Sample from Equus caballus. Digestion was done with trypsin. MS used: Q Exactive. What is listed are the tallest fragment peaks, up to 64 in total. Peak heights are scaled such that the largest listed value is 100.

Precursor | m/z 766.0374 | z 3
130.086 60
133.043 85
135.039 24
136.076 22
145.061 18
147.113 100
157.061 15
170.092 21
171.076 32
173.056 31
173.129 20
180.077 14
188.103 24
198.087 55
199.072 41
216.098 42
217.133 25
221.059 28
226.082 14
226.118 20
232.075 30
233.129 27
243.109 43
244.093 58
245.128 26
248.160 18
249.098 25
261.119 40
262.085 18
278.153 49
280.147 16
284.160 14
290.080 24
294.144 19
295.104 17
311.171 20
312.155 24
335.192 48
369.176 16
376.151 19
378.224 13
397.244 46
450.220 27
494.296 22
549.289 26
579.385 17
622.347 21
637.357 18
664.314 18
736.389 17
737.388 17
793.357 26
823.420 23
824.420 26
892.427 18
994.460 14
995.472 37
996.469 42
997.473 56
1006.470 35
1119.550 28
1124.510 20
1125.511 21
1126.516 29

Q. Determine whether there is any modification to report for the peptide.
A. None to report.

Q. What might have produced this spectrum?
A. QSIGSSPYDNKLNVEDVDSTK, probability 0.99

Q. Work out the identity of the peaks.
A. 130.086 (y1-NH3+), 136.076 (immonium Y), 147.113 (y1+), 188.103 (a2+), 198.087 (b2-H2O+), 199.072 (b2-NH3+), 216.098 (b2+), 248.160 (y2+), 311.171 (b3-H2O+), 312.155 (b3-NH3+), 335.192 (y3+), 369.176 (b4-NH3+), 376.151 (int PYD), 450.220 (y4+), 549.289 (y5+), 664.314 (y6+), 793.357 (y7+), 892.427 (y8+), 1006.470 (y9+), 1119.550 (y10+)

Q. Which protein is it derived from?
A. Secretogranin-3 (SCG3, A0A9L0RZR1), residues 130 to 150.

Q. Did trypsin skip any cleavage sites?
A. missed=1; after K11.

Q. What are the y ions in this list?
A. y1, y2, y3, y4, y5, y6, y7, y8, y9 and y10.